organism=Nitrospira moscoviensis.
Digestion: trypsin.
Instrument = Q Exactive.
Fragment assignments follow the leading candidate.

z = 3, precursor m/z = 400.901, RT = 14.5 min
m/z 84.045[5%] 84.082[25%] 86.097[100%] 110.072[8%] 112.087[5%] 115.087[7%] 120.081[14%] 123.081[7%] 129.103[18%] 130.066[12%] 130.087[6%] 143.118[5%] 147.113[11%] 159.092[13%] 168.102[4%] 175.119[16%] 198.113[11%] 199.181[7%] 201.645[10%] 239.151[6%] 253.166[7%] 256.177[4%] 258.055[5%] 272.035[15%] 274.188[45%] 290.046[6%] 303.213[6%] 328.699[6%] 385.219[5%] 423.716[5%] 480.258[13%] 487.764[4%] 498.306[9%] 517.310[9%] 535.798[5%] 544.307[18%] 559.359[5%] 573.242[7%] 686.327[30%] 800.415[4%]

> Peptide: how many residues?
Length: 9 residues.

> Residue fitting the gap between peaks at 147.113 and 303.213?
Between the peaks lies a gap of 156.100, matching arginine (R), for which the residue mass is 156.101.

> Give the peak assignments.
147.11 → y(1)+ +K
303.21 → y(2)+ +R
201.65 → y(3)++ +V
517.31 → y(4)+ +D
487.76 → y(7)++ +RDW
544.31 → y(8)++ +L
498.31 → b(4)+
129.10 → y(1)-H2O+
130.09 → y(1)-NH3+
800.42 → y(6)-H2O+
199.18 → a(2)+
256.18 → VR internal
385.22 → LRD internal
573.24 → RDWD internal
84.08 → imm(K-NH3)
86.10 → imm(L/I)
112.09 → imm(R-NH3)
159.09 → imm(W)

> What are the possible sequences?
LLRDWDVRK
Reliability: 0.99
Next best: none close